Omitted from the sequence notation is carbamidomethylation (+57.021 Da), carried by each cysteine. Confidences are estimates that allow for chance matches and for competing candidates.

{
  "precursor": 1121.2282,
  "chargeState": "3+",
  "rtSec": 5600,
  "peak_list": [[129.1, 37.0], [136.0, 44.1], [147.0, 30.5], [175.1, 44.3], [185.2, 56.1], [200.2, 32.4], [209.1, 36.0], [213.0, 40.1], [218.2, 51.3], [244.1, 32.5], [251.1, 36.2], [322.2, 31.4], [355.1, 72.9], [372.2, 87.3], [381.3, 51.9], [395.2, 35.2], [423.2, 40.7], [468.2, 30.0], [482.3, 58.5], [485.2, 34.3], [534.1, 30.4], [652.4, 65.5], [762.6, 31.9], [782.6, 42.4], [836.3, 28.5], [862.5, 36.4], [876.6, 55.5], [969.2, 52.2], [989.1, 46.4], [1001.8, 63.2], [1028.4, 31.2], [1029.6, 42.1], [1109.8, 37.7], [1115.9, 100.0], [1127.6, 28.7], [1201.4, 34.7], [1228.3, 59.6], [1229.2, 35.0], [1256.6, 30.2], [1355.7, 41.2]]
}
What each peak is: 147.0 = y1 | 218.2 = y2 | 381.3 = y3 | 482.3 = y4 | 652.4 = y6 | 1127.6 = y10 | 1256.6 = y11 | 1355.7 = y12 | 782.6 = y14²⁺ | 1001.8 = y18²⁺ | 1228.3 = y23²⁺ | 244.1 = b2 | 372.2 = b3 | 485.2 = b4 | 129.1 = y1-H2O | 200.2 = y2-H2O | 355.1 = b3-NH3 | 468.2 = b4-NH3 | 136.0 = imm Y
Best match: QDQLPSTHPVAADIPDLHAVEVNFDGITYAK 0.99
Modifications: none | Chemical formula: C150H229N39O49 | Calculated monoisotopic mass: 3360.6626 Da | Error: +0.0 ppm | Bonds covered: 14 of 30 | Species: Mycolicibacterium smegmatis | Precursor neutral mass: 3360.663 Da | Order taken from the database: Q1-D2, P5-H8, P9-D13, I14-L17, H18-A19, V22-D25, G26-I27

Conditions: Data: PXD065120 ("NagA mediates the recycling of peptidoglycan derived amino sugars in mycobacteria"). The sample comes from Mycolicibacterium smegmatis. Experimental condition: material: whole cells; medium: Middlebrook 7H9; time: mid-exponential phase (OD600 0.8); genotype: wild type. Proteolysis was carried out with trypsin. Spectra from Orbitrap Fusion. Low-resolution MS/MS; allow 0.5 m/z on fragment masses.